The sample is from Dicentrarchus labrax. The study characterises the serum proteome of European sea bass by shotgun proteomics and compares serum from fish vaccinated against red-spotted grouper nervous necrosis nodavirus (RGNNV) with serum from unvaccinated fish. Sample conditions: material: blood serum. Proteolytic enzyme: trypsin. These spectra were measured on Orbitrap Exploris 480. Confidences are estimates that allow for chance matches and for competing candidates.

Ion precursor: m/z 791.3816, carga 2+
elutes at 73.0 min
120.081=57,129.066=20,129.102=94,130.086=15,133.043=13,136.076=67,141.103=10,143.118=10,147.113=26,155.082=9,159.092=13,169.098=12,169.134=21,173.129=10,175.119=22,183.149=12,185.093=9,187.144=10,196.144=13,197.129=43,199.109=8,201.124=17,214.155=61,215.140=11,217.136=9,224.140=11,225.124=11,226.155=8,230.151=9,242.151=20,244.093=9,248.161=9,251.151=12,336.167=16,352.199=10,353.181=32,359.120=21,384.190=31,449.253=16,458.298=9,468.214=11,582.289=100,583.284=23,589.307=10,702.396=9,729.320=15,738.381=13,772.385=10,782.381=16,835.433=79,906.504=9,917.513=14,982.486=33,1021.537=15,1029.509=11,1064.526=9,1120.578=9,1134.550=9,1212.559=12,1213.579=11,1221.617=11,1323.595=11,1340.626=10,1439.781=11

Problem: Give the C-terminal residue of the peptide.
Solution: D (aspartate).

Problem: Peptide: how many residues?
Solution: Its length is 14 residues.

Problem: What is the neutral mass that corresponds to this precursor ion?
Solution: By the relation M = (m/z − 1.00728) × 2, M is 1580.749 Da.

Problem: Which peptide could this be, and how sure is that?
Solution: QIQDDFPGVPTHLD
Probability correct: 99%

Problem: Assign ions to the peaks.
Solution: 120.081 (F immonium); 155.082 (internal PG); 169.134 (internal VP-CO); 197.129 (internal VP); 199.109 (internal PT); 214.155 (a2); 224.140 (b2-H2O); 225.124 (b2-NH3); 242.151 (b2); 244.093 (internal QD); 251.151 (internal HL); 336.167 (internal PTH); 352.199 (b3-H2O); 353.181 (b3-NH3); 359.120 (internal QDD); 384.190 (y3); 449.253 (internal PTHL); 468.214 (b4-NH3); 582.289 (y5); 729.320 (b6-H2O); 738.381 (y7); 782.381 (precursor-H2O^2); 835.433 (y8); 1212.559 (y11); 1323.595 (y12-NH3); 1340.626 (y12)

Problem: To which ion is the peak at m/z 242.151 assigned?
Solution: m/z: 242.151 | Ion: b2 | Description: the first 2 residues (QI), charge 1+

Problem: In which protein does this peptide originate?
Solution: Hemopexin (hpxb, A0A8C4HWD1), residues 147 to 160 (shared; other genes: 1).